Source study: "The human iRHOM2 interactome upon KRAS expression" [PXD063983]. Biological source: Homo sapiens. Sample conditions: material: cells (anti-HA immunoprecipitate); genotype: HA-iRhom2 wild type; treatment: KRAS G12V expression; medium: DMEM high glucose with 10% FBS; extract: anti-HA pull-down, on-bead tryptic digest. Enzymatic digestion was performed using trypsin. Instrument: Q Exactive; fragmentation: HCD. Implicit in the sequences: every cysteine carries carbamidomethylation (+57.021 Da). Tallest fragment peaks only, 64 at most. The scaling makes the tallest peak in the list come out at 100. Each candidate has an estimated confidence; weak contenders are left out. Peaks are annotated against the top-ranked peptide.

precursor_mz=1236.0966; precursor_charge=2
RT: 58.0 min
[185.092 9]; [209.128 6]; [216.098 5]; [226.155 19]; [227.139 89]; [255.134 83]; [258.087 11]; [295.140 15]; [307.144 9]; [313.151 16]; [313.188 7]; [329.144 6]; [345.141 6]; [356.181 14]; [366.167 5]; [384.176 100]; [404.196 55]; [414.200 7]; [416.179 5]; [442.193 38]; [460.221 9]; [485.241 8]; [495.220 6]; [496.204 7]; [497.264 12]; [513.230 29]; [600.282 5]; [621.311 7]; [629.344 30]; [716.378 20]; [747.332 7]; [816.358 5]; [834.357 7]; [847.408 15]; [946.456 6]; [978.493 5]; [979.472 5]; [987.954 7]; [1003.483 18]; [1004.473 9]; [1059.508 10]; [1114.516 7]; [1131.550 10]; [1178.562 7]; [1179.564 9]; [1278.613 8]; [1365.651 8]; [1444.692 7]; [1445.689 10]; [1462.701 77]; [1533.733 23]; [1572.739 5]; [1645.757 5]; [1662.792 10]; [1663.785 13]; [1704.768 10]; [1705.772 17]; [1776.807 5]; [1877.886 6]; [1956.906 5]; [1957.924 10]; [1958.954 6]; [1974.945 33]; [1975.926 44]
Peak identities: 307.144 -> y2; 404.196 -> y3; 629.344 -> y5; 716.378 -> y6; 946.456 -> y8; 1003.483 -> y9; 1131.550 -> y10; 1278.613 -> y11; 1365.651 -> y12; 1462.701 -> y13; 1533.733 -> y14; 1662.792 -> y15; 1877.886 -> y17; 1974.945 -> y18; 987.954 -> y18^2; 255.134 -> b2; 384.176 -> b3; 497.264 -> b4; 1114.516 -> y10-NH3; 1444.692 -> y13-H2O; 1445.689 -> y13-NH3; 1645.757 -> y15-NH3; 1956.906 -> y18-H2O; 1957.924 -> y18-NH3; 366.167 -> b3-H2O; 227.139 -> a2; 356.181 -> a3; 185.092 -> int(PS); 216.098 -> int(SQ); 226.155 -> int(PK); 295.140 -> int(PSQ-H2O); 313.151 -> int(PSQ); 313.188 -> int(SPK); 329.144 -> int(QEA); 345.141 -> int(SQE); 416.179 -> int(SQEA); 442.193 -> int(PSQE); 460.221 -> int(PSFQ); 513.230 -> int(PSQEA); 1663.785 -> y15 13C
Candidates, best first:
#1 (+26)-DLELPSQEAPSFQGTESPKPCK: 0.85
#2 anything else: 0.15
Precursor mass error: +4.1 ppm
Share of listed intensity explained: 79%
Bond coverage: 16 of 21
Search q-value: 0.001
Organism: Homo sapiens
Order not shown by the fragments: D1-L2, S6-Q7, T15-E16, P18-K19, C21-K22